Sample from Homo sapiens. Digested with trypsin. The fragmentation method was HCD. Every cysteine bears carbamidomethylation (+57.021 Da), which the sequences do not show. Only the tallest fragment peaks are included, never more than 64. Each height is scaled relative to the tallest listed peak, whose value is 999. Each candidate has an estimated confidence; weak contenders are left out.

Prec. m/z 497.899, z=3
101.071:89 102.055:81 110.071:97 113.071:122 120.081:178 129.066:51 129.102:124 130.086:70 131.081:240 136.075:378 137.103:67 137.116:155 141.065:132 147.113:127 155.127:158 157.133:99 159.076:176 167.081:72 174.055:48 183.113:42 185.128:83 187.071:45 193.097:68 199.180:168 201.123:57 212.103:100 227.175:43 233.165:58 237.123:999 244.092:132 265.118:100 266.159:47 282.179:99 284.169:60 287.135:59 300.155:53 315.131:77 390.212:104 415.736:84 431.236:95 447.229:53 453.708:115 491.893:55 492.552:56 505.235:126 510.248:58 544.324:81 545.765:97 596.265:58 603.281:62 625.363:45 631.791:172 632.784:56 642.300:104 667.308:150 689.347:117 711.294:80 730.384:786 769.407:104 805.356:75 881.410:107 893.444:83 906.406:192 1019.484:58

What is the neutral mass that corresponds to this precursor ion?
Taking the proton mass 1.00728 off the m/z and then multiplying by 3 gives 1490.675 Da.

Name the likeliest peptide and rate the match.
GTAGDALTYHN(deam)GWK [99%]

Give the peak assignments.
y1 = 147.113, y3 = 390.212, y4 = 505.235, y5 = 642.300, y6 = 805.356, y7 = 906.406, y7(2+) = 453.708, y8 = 1019.484, y8(2+) = 510.248, y9(2+) = 545.765, y10(2+) = 603.281, y11(2+) = 631.791, y12(2+) = 667.308, b2 = 159.076, b4 = 287.135, y1-H2O = 129.102, y1-NH3 = 130.086, b2-H2O = 141.065, b3-H2O = 212.103, a2 = 131.081, precursor-H2O(3+) = 491.893, AGD internal = 244.092, DAL internal = 300.155, AGDA internal = 315.131, imm(H) = 110.071, imm(Y) = 136.075